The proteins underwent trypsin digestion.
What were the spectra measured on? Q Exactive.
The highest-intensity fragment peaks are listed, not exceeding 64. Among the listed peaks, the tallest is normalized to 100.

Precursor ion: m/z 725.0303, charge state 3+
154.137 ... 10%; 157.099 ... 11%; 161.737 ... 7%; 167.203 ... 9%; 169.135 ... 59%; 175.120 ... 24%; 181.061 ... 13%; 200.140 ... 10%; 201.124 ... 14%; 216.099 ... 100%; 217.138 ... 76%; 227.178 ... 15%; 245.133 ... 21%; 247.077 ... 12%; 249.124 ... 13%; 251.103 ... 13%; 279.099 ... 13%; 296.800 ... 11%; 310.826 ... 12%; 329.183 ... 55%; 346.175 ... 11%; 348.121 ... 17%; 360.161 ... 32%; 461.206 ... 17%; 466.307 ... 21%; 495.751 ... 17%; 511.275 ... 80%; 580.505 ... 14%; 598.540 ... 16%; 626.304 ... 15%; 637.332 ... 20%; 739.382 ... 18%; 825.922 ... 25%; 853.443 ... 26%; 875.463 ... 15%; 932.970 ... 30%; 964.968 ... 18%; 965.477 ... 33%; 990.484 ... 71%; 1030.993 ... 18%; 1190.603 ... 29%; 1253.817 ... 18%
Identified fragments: 175.120 -> y1 +R | 511.275 -> y4 +HAQ | 626.304 -> y5 +D | 739.382 -> y6 +I | 853.443 -> y7 +N | 990.484 -> y8 +H | 495.751 -> y8++ | 1190.603 -> y10 +SI | 825.922 -> y14++ | 964.968 -> y16++ +DY | 245.133 -> b2 +IM | 360.161 -> b3 +D | 932.970 -> y16-CH4SO++ | 217.138 -> a2 | 201.124 -> internal SL | 227.178 -> internal LL | 247.077 -> internal MD | 251.103 -> internal YS | 279.099 -> internal DY | 965.477 -> y16++ isotope
Peptide matches:
1. IMDYSLLM(ox)SIHNIDHAQR, confident, 99%
Error: +10.8 ppm; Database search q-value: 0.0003; Measured neutral mass: 2172.069 Da